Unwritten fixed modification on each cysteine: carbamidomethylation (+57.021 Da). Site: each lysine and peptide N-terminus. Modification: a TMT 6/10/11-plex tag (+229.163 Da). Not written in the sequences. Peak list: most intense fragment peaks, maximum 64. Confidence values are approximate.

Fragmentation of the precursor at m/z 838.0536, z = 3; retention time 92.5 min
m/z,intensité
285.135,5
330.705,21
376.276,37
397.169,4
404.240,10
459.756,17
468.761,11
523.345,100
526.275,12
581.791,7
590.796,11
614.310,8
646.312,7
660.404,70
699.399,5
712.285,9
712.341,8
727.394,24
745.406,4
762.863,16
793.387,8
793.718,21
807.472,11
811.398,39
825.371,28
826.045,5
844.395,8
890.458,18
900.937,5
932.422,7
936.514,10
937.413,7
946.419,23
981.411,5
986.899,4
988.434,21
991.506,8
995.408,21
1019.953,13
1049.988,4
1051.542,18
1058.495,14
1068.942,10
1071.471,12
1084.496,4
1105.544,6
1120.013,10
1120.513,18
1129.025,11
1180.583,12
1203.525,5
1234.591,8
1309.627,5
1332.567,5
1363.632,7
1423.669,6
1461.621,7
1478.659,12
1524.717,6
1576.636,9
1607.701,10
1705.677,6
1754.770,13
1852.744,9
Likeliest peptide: S(ph)SNNIYTNEEDEFHFK
Match confidence: confident
PTMs: phosphorylation on S1 | Chemical formula: C102[13C]8H161N24[15N]2O39P | Error: +1.1 ppm | Explained intensity: 83% | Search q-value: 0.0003 | Protein: Novel putative transporter 1, putative (PF3D7_0104800, Q8I291) | Protein's organism: Plasmodium falciparum | Neutral mass: 2511.139 Da | Residues the ladder does not order: S2-N4
Peak labels:
- y1+, 376.276
- y2+, 523.345
- y3+, 660.404
- y3++, 330.705
- y4+, 807.472
- y4++, 404.240
- y5+, 936.514
- y5++, 468.761
- y6+, 1051.542
- y6++, 526.275
- y7+, 1180.583
- y7++, 590.796
- y8+, 1309.627
- y9+, 1423.669
- y9++, 712.341
- y10+, 1524.717
- y10++, 762.863
- y11++, 844.395
- y12++, 900.937
- y15++, 1058.495
- b1+, 397.169
- b4+, 712.285
- b5+, 825.371
- b6+, 988.434
- b8+, 1203.525
- b9+, 1332.567
- b10+, 1461.621
- b11+, 1576.636
- b12+, 1705.677
- b13+, 1852.744
- b14++, 995.408
- b15++, 1068.942
- y5-H2O++, 459.756
- y7-H2O++, 581.791
- y8-H2O++, 646.312
- y15-NH3++, 1049.988
- b4-H3PO4+, 614.310
- b5-H3PO4+, 727.394
- b6-H3PO4+, 890.458
- b7-H3PO4+, 991.506
- b7-H2O+, 1071.471
- b8-H3PO4+, 1105.544
- b9-H3PO4+, 1234.591
- b10-H3PO4+, 1363.632
- b11-H3PO4+, 1478.659
- b12-H3PO4+, 1607.701
- b13-H3PO4+, 1754.770
- b14-H3PO4++, 946.419
- b14-NH3++, 986.899
- b15-H3PO4++, 1019.953
- internal-FH, 285.135

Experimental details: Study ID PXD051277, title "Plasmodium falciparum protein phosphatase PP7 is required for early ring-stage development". This sample is of Plasmodium falciparum 3D7 origin. The sample: strain: 3D7 DiCre PP7-HA:loxP; material: schizonts (saponin-lysed parasite pellet); medium: RPMI 1640 with Albumax II in human erythrocytes; extract: SMOAC phosphopeptide enrichment, basic reversed-phase fractionation; tmt channels: vehicle (DMSO) vs rapamycin-induced PP7 disruption, 5 each; fraction: fraction 4. Protein digestion was performed with trypsin. Spectra were acquired by CID fragmentation; the instrument was Orbitrap Eclipse.